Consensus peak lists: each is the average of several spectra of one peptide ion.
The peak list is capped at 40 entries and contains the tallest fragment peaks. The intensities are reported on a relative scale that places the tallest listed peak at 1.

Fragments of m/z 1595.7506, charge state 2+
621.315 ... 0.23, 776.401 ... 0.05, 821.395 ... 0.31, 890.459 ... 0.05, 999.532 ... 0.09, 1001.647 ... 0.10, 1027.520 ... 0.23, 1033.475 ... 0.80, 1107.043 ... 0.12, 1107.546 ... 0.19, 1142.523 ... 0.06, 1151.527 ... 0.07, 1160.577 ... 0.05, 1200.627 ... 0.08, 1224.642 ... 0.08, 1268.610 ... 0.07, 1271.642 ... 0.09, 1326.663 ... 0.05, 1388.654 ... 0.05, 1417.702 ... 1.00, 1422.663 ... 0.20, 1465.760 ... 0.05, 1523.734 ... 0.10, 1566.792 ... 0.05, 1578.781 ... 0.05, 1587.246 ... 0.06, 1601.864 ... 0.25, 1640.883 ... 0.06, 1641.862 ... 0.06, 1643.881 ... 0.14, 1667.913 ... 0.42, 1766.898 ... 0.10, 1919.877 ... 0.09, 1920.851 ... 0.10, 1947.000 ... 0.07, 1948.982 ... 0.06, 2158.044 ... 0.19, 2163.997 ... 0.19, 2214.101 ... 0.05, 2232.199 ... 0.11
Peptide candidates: {"ITEAGLAYAHPFPLSC[Carbamidomethyl]VQSDPDAEPYWR": 0.90}
Molecular formula: C145H208N36O44S
Calculated monoisotopic mass: 3189.4866 Da
Intensity explained: 41%
Backbone bonds with an ion: 7 of 27
Taxon: Escherichia coli
Peak annotations:
ion	m/z
y4	621.315
y6	821.395
b9	890.459
a10	999.532
b10	1027.520
y8	1033.475
y19-NH3 2+	1142.523
b12	1271.642
y24 2+	1388.654
p-NH3 2+	1587.246
y16	1919.877
y16 13C	1920.851
b20	2158.044
y18	2163.997

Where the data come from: Organism of origin: Escherichia coli. Dissociation method: HCD.